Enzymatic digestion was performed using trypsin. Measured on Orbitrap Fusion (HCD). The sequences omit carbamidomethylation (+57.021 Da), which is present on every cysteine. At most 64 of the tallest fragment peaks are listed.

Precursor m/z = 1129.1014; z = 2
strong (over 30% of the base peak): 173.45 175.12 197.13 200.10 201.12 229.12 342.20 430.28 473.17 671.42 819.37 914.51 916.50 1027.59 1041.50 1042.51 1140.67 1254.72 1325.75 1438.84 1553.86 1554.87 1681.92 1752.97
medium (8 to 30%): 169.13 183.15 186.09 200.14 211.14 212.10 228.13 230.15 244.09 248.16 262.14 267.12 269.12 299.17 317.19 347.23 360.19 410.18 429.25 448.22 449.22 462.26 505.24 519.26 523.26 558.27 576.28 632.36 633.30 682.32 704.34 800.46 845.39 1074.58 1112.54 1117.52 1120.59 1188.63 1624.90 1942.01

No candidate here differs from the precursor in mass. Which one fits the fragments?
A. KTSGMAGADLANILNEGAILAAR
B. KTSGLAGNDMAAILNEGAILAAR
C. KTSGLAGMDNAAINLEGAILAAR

Choose A, KTSGMAGADLANILNEGAILAAR. Ion matches (b and y): 22 for A, 10 for B and 9 for C.

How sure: 98%
Assigned peaks:
| m/z | ion |
|---|---|
| 229.12 | int. DL |
| 1027.59 | y10 |
| 1438.84 | y14 |
| 1254.72 | y12 |
| 1681.92 | y17 |
| 1325.75 | y13 |
| 671.42 | y7 |
| 914.51 | y9 |
| 819.37 | b9 |
| 200.10 | int. AGA |
| 1554.87 | y15+i |
| 1140.67 | y11 |
| 1752.97 | y18 |
| 430.28 | y4 |
| 201.12 | int. DL-CO |
| 1553.86 | y15 |
| 175.12 | y1 |
| 299.17 | b3-H2O |
| 800.46 | y8 |
| 186.09 | int. AN |
| 230.15 | b2 |
| 576.28 | b6 |
| 1624.90 | y16 |
| 1120.59 | precursor-NH3(2+) |
| 317.19 | y3 |
| 704.34 | b8 |
| 200.14 | int. NI-CO |
| 1117.52 | b12 |
| 633.30 | b7 |
| 505.24 | b5 |
| 228.13 | int. NI |
| 558.27 | b6-H2O |
| 244.09 | int. NE |